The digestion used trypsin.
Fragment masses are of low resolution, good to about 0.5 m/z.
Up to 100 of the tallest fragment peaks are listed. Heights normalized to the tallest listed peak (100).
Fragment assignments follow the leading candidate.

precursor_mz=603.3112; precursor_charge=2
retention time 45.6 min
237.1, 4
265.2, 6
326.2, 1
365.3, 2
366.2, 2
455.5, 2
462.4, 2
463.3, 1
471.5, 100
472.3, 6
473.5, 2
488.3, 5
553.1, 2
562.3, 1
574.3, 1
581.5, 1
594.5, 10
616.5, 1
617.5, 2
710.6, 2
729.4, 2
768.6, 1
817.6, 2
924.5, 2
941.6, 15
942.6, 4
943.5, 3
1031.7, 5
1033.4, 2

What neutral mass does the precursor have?
1204.608 Da, the result of (m/z minus 1.00728) times 2.

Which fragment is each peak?
237.1 -> a2, 265.2 -> b2, 471.5 -> y8^2+, 488.3 -> y4, 553.1 -> y9^2+, 594.5 -> precursor-H2O^2+, 729.4 -> y6, 941.6 -> y8, 942.6 -> y8 13C, 1031.7 -> b9

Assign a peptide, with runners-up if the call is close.
TYPDLKPTDR (confidence 0.99)

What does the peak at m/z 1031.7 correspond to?
Assignment for m/z 1031.7: b9, i.e. the first 9 residues (TYPDLKPTD), charge 1+.

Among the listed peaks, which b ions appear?
b2 and b9.

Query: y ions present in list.
y4, y6, y8 and y9.

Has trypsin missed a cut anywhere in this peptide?
None present.